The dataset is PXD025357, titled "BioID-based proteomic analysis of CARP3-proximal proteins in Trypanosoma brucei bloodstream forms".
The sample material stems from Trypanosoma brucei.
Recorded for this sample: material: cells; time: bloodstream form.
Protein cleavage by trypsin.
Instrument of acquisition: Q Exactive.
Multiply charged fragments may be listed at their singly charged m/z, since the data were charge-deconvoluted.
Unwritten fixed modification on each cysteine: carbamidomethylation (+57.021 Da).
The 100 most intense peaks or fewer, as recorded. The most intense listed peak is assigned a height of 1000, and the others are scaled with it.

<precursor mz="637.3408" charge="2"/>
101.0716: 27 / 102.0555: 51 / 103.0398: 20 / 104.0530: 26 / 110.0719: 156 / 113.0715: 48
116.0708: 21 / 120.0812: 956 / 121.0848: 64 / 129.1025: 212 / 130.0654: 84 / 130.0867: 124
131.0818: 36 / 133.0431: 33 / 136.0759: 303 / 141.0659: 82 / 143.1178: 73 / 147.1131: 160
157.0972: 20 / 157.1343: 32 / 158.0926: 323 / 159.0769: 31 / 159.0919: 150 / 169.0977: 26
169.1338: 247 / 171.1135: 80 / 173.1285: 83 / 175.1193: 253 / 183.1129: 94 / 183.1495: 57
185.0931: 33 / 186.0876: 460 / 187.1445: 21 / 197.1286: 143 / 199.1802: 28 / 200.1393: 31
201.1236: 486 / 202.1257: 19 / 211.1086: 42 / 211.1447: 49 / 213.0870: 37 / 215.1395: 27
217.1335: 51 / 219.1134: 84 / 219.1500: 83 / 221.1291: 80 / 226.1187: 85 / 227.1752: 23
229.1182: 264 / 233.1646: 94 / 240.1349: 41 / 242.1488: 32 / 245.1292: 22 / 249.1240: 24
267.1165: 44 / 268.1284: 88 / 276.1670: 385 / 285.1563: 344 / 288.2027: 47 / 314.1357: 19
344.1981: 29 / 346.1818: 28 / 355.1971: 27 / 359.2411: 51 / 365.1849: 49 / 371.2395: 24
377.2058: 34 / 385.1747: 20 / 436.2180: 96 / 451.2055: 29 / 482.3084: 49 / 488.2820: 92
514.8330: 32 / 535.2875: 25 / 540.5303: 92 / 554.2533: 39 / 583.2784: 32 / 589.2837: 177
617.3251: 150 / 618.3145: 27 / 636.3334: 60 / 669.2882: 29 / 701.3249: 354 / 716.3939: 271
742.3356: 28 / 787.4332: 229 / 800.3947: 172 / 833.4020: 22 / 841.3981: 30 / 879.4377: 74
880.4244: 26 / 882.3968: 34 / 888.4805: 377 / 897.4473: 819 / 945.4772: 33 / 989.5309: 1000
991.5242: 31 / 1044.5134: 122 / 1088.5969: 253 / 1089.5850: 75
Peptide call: NAVTTAVEEALR (confidence 0.99)
PTMs: none
Chemical formula: C53H92N16O20
Theoretical neutral mass: 1272.6674 Da
Mass error: -0.3 ppm
Bond coverage: 10 of 11
Precursor neutral mass: 1272.667 Da
Order not shown by the fragments: N1-A2
Assignments: 989.53 (y9), 186.09 (b2), 888.48 (y8), 285.16 (b3), 158.09 (a2), 716.39 (y6), 175.12 (y1), 1088.60 (y10), 787.43 (y7), 617.33 (y5), 488.28 (y4), 268.13 (b3-NH3), 359.24 (y3), 102.06 (imm(E)), 288.20 (y2)